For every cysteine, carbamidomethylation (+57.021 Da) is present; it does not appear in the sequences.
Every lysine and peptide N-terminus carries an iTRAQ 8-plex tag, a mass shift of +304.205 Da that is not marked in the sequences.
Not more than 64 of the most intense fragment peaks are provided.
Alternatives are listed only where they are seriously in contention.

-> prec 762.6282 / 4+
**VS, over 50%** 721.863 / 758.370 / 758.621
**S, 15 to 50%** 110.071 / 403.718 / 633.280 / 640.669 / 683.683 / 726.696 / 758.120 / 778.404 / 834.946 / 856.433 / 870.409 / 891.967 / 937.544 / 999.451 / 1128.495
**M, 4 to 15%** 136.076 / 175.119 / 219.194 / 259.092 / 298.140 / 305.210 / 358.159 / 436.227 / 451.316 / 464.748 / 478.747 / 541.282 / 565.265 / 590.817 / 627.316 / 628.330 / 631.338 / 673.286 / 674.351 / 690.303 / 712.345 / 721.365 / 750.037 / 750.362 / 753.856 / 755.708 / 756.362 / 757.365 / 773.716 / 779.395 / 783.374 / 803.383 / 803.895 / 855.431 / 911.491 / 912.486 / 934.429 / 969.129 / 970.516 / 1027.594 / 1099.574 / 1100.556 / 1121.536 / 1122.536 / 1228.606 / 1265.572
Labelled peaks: immonium H (110.071); y_1 (175.119); EE internal (259.092); tag ion (305.210); b_4^2 (403.718); y_3 (436.227); b_6^2 (541.282); y_4 (565.265); b_7^2 (590.817); y_10^2 (633.280); b_13^3 (640.669); b_14^3 (683.683); y_11^2 (690.303); y_5 (712.345); b_9^2 (721.863); b_15^3 (726.696); b_16^3 (755.708); p-18^4 (758.120); p-17^4 (758.370); p-17^4 M+1 (758.621); b_10^2 (778.404); b_17^3 (779.395); y_6 (783.374); y_13^2 (803.383); b_11^2 (834.946); y_7 (870.409); b_12^2 (891.967); y_15^2 (934.429); y_8 (999.451); y_18^2 (1121.536); y_9 (1128.495)
First choice: ERTDQFVFDLLNHEESAFEFNR [0.99]
Modified residues: only the fixed ones; Calculated mass: 3046.4728 Da; Intensity explained: 74%; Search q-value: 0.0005; From protein: Uncharacterized protein (PTTT1_LOCUS22169, A0A8J9X2B5); Location: 91-112; Order not shown by the fragments: E1-D4, Q5-F6, F8-D9, F20-N21

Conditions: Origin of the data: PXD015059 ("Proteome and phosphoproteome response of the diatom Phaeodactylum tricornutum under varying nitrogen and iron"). The sample comes from Phaeodactylum tricornutum. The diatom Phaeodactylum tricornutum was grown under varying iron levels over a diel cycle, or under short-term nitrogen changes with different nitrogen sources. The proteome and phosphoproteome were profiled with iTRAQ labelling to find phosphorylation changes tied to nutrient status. The proteins had been digested by trypsin. MS used: LTQ Orbitrap Velos.